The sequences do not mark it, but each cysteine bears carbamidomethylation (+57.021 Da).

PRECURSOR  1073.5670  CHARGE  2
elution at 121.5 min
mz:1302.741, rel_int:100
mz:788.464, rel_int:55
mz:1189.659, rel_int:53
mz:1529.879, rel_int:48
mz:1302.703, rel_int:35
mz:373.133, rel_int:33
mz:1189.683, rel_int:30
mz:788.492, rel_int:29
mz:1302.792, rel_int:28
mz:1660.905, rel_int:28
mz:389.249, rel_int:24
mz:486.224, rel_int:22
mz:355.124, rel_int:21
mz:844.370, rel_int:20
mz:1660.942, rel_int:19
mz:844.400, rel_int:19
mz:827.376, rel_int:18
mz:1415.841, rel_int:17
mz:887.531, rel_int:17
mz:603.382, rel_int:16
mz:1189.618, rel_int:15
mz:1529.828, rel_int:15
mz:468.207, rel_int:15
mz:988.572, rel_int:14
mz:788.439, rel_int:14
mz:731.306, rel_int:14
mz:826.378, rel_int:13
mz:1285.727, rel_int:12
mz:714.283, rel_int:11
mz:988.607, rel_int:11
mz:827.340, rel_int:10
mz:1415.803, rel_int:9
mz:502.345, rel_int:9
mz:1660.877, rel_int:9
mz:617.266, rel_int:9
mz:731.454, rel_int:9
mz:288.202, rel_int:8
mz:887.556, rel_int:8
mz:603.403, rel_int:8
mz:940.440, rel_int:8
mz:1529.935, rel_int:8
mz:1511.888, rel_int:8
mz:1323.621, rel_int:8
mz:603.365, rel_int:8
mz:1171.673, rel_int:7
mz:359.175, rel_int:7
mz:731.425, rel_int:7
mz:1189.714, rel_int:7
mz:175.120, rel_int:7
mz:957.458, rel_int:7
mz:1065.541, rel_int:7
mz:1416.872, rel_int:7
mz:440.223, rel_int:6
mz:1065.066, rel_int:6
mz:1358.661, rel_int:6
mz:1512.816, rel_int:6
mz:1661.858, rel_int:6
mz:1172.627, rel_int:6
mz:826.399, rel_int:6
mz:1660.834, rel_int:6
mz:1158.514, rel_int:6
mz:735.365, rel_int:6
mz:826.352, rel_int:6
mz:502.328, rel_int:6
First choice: EDQIMNILNSTVGQTITLR (confidence 99%)
Modifications: none | Share of listed intensity explained: 62% | Bond coverage: 15 of 18 | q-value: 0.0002 | Protein match: PDZ domain-containing protein (D915_003559, A0A4E0RDX9) | Location: 231-249 | Order not fixed by the main ion series: E1-Q3, N9-S10
Peak labels: y1 (175.120), y2 (288.202), y3 (389.249), y4 (502.328), y5 (603.382), y6 (731.454), y7 (788.464), y8 (887.531), y9 (988.572), y11 (1189.659), y12 (1302.741), y13 (1415.803), y14 (1529.879), y15 (1660.905), b3 (373.133), b4 (486.224), b5 (617.266), b6 (731.306), b7 (844.400), b8 (957.458), b12 (1358.661), y11-NH3 (1172.627), y12-NH3 (1285.727), y14-NH3 (1512.816), b3-H2O (355.124), b4-H2O (468.207), b6-NH3 (714.283), b7-H2O (826.378), b7-NH3 (827.376), b8-NH3 (940.440), precursor-NH3^2 (1065.066), internal IMN (359.175)

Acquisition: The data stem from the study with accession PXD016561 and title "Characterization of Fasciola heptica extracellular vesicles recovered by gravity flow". Taxonomy: Fasciola hepatica. The study characterises the protein cargo of extracellular vesicles released in vitro by adult Fasciola hepatica and isolated by a gravity flow dialysis method, comparing it with vesicles from differential centrifugation, and tests their immunomodulatory effects on murine dendritic cells. The deposited data are a shotgun proteomics identification of the gravity-flow vesicles. Sample details: material: extracellular vesicles from excretory-secretory products; time: adult stage, 5 h culture; extract: gravity flow dialysis isolation. Peptides were produced with trypsin as the protease.